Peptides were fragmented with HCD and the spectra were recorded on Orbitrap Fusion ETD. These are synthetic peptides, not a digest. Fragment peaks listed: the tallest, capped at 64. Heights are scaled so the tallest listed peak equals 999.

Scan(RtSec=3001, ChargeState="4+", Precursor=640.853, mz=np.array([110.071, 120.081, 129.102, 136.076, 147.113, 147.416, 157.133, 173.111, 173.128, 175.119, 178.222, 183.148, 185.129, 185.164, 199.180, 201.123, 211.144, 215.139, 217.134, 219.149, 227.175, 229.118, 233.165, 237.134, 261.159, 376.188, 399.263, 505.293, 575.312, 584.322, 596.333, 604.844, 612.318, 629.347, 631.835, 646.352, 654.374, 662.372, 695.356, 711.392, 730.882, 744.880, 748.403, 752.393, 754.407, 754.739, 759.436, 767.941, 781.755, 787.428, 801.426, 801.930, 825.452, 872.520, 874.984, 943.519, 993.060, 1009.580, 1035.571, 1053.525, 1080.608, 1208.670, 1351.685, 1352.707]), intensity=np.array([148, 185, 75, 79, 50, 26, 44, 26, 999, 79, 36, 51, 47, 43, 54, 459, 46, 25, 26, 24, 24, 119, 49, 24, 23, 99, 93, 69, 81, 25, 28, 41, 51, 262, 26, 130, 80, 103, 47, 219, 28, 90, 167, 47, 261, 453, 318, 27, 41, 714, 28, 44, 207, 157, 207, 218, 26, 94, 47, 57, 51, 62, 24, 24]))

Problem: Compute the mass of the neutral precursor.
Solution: It comes to 2559.383 Da, via (m/z − 1.00728) × 4.

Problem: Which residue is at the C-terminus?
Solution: R = arginine.

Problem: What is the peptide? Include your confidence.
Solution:
#1 SLVEFVHVDNLVQAHILASEALR (prob. 0.99)

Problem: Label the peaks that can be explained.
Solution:
110.071: imm. H
120.081: imm. F
157.133: int LA-28
173.128: a2
175.119: y1
185.129: int LA
199.180: int IL-28
201.123: b2
227.175: int IL
229.118: int VE
237.134: int VH
376.188: int VEF
505.293: y9^2+
575.312: y5
596.333: y11-17^2+
604.844: y11^2+
629.347: y17^3+
646.352: y6
654.374: y12^2+
662.372: y18^3+
711.392: y19^3+
754.407: y20^3+
754.739: y20^3+ isotope
759.436: y7
767.941: y14^2+
787.428: y21^3+
825.452: y15^2+
872.520: y8
874.984: y16^2+
943.519: y17^2+
1009.580: y9
1080.608: y10
1208.670: y11

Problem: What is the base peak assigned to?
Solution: The ion a2 gives the peak at m/z 173.128; it corresponds to the first 2 residues (SL), charge 1+, minus CO.

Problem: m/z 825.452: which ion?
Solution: The peak at m/z 825.452 is assigned to y15^2+, which represents the last 15 residues (DNLVQAHILASEALR), charge 2+.

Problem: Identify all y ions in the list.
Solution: y1, y5, y6, y7, y8, y9, y10, y11, y12, y14, y15, y16, y17, y18, y19, y20 and y21.

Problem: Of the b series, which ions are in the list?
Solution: b2.